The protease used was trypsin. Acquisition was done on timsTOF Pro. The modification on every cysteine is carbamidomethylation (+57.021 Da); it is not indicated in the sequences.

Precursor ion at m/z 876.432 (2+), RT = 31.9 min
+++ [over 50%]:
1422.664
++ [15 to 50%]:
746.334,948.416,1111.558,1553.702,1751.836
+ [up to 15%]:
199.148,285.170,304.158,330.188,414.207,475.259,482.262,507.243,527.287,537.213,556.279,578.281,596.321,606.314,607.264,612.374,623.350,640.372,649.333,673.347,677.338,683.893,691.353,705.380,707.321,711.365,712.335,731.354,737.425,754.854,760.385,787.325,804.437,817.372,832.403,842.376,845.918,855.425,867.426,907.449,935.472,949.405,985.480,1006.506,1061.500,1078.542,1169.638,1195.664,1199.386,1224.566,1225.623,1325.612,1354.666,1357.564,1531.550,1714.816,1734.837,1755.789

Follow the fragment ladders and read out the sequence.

Precursor (2+) at m/z 876.432: neutral mass 1750.849 Da.

y ladder, read from the C-terminal end, beginning with water plus a proton (19.018):
y? 746.334: +727.316 = an open gap
y? 817.372: +71.038 = A
y? 948.416: +131.044 = M
y? 1061.500: +113.084 = L/I
y? 1224.566: +163.066 = Y
y? 1325.612: +101.046 = T
y? 1422.664: +97.052 = P
y? 1553.702: +131.038 = M
The last y ion falls 198.15 short of MH+, which corresponds to a mass that would fit V + V

Starting from a proton (1.007), the b series reads from the N-terminus:
b2 199.148: +198.141 = a mass that would fit V + V
b3 330.188: +131.040 = M
b? 691.353: +361.165 = an open gap
b? 804.437: +113.084 = L/I
b? 935.472: +131.035 = M
b? 1006.506: +71.034 = A
Step from the last b ion to MH+ less water: 727.34 = an open gap

Partial sequence: {198.141}MPTYLMA{727.316}. Mass does not tell L from I, so L stands for either.

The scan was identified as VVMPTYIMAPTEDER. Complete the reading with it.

- VV: calculated 198.137, observed 198.141
- PTEDER: calculated 727.314, observed 727.316
The peptide's calculated mass is 1750.827 Da.

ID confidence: 90%
Peak assignments:
y12: 1422.66
y13: 1553.70
precursor: 1751.84
y8: 948.42
y6: 746.33
y7: 817.37
y9: 1061.50
b7: 804.44
b9: 1006.51
b6: 691.35
b8: 935.47
int PTYI: 475.26
precursor-H2O++: 867.43
b3: 330.19
int PTYIMA: 677.34
y11: 1325.61
b6-H2O: 673.35
y10: 1224.57
b2: 199.15